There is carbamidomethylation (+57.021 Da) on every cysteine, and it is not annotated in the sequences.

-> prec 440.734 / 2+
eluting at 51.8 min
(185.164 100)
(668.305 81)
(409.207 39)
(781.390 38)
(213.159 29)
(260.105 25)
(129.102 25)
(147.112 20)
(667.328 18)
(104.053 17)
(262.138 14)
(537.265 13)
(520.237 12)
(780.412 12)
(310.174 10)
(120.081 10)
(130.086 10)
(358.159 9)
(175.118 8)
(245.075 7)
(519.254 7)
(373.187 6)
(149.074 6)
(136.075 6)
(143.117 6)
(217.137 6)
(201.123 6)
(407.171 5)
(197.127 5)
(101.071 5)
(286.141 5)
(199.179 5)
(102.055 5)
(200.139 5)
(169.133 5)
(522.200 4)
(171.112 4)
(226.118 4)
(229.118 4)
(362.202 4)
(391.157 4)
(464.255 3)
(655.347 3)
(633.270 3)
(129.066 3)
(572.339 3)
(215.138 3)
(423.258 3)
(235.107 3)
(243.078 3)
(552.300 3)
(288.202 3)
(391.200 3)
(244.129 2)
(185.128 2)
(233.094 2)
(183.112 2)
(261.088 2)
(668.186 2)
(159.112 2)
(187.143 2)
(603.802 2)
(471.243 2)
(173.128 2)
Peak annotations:
| m/z | ion |
|---|---|
| 101.071 | imm(Q) |
| 104.053 | imm(M) |
| 120.081 | imm(F) |
| 129.102 | y1-18 |
| 130.086 | y1-17 |
| 147.112 | y1 |
| 185.164 | a2 |
| 213.159 | b2 |
| 244.129 | y2-18 |
| 260.105 | int. MQ |
| 262.138 | y2 |
| 373.187 | int. LMQ |
| 391.157 | int. QFD |
| 391.200 | y6^2 |
| 407.171 | int. MQF |
| 409.207 | y3 |
| 519.254 | y4-18 |
| 520.237 | y4-17 |
| 522.200 | int. MQFD |
| 537.265 | y4 |
| 668.305 | y5 |
| 781.390 | y6 |
ID: VLMQFDK 0.99
Modified residues: none | Molecular formula: C40H65N9O11S | Backbone bonds with an ion: 6 of 6 | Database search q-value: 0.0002 | Observed mass: 879.453 Da | Order not fixed by the main ion series: none

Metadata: The sample comes from Marchantia polymorpha. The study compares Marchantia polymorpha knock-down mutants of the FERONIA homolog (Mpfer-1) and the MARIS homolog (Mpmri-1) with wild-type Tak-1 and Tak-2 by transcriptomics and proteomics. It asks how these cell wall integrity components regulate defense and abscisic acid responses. Experimental condition: run type: fraction series; material: thallus with rhizoids; pooled conditions: Tak-1, Tak-2, Mpfer-1, Mpmri-1; extract: strong cation exchange fractionation; fraction: SCX fraction 7. The digest was prepared with trypsin. Spectra were acquired by HCD fragmentation; the instrument was Q Exactive Plus.